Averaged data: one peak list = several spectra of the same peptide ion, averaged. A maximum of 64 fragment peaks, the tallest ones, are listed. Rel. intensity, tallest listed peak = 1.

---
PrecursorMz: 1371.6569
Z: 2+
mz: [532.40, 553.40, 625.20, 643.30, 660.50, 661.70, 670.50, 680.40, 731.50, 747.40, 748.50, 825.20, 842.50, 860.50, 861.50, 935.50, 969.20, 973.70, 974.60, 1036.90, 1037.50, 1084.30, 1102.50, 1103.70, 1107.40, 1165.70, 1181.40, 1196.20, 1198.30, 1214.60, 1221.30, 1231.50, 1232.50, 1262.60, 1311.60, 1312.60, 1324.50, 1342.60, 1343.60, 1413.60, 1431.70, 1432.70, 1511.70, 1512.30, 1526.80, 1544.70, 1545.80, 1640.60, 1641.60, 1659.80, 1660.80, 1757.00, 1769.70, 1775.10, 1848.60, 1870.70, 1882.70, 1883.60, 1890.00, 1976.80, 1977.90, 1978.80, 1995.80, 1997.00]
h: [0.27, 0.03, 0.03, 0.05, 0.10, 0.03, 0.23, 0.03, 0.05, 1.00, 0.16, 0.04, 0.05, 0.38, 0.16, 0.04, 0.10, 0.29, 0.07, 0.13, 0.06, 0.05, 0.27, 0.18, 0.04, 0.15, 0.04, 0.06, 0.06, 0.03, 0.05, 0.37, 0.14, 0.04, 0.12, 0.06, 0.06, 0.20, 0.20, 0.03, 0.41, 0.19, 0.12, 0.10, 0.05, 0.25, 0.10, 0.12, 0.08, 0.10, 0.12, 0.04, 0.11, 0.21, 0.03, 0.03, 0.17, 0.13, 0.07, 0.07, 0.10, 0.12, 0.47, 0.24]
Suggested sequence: ALVEQEPSDNDLAEEELLSQGATQR, 0.99
Mods: none
Cleavages seen: 13 of 24
Protein: RNA polymerase sigma factor RpoS (rpoS, P13445)
Location: 29-53
Residues the ladder does not order: A1-E4, Q5-E6, P7-D9, A13-E14, G21-R25
Peaks accounted for:
- y5, 532.40
- y6, 660.50
- y7, 747.40
- y8, 860.50
- y9, 973.70
- y10, 1102.50
- y11, 1231.50
- y13, 1431.70
- y14, 1544.70
- y15, 1659.80
- y19^2, 1036.90
- y21^2, 1165.70
- b6, 670.50
- b9, 969.20
- b11, 1198.30
- b12, 1311.60
- b14, 1511.70
- b15, 1640.60
- b16, 1769.70
- b17, 1882.70
- b18, 1995.80
- y6-NH3, 643.30
- y8-H2O, 842.50
- y11-NH3, 1214.60
- y12-H2O, 1342.60
- y13-H2O, 1413.60
- y14-H2O, 1526.80
- y16-NH3, 1757.00
- y17-H2O, 1870.70
- b11-NH3, 1181.40
- b18-H2O, 1977.90
- y7 M+1, 748.50
- y8 M+1, 861.50
- y9 M+1, 974.60
- y10 M+1, 1103.70
- y11 M+1, 1232.50
- b12 M+1, 1312.60
- y12-H2O M+1, 1343.60
- y13 M+1, 1432.70
- y14 M+1, 1545.80
- b15 M+1, 1641.60
- y15 M+1, 1660.80
- b17 M+1, 1883.60
- b18-H2O M+1, 1978.80
- b18 M+1, 1997.00

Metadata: Species: Escherichia coli. Fragmentation used: CID. The fragment scans are low resolution (about ±0.5 m/z).